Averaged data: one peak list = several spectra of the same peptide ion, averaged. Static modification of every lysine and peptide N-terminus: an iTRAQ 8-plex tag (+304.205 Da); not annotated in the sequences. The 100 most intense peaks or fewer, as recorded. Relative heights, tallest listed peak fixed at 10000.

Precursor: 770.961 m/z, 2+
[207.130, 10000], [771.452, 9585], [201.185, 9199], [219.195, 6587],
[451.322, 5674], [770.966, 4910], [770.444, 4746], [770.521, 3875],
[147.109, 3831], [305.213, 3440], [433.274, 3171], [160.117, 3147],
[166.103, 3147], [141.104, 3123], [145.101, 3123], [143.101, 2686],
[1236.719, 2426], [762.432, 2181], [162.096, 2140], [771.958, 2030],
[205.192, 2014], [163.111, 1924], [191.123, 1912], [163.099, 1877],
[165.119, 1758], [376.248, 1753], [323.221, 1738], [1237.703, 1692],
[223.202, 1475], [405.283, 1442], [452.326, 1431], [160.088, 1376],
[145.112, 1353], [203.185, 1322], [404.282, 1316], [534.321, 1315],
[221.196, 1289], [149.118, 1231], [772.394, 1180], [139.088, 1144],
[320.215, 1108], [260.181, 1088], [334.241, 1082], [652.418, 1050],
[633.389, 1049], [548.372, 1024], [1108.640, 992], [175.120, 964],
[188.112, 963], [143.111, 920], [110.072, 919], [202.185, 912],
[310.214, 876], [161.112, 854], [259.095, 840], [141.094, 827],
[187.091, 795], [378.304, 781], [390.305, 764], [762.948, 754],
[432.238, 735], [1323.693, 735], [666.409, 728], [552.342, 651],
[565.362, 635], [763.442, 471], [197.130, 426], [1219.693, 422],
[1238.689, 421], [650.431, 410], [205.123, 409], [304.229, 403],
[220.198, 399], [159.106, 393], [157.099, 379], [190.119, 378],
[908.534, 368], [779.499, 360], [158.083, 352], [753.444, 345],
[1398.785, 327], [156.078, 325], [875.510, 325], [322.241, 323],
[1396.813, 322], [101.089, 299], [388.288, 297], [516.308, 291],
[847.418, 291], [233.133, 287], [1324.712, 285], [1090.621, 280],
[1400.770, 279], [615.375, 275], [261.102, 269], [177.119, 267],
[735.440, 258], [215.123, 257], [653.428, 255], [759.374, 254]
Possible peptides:
* QTVEITNK 0.99
PTMs: only the fixed ones
Elemental formula: C53[13C]14H117N17[15N]2O21
Theoretical neutral mass: 1539.9082 Da
Backbone bonds with an ion: 7 of 7
Protein match: Phosphocarrier protein NPr (ptsO, P0A9N0)
Organism: Escherichia coli
Residues the ladder does not order: none
Peak labels:
mz,ion
305.213,cleaved tag
405.283,a1
433.274,b1
451.322,y1
452.326,y1 M+1
516.308,b2-H2O
534.321,b2
565.362,y2
615.375,b3-H2O
633.389,b3
666.409,y3
762.432,b4
763.442,b4 M+1
770.966,p²⁺
779.499,y4
875.510,b5
908.534,y5
1090.621,b7
1108.640,y7

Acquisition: Species: Escherichia coli. Fragmentation by HCD.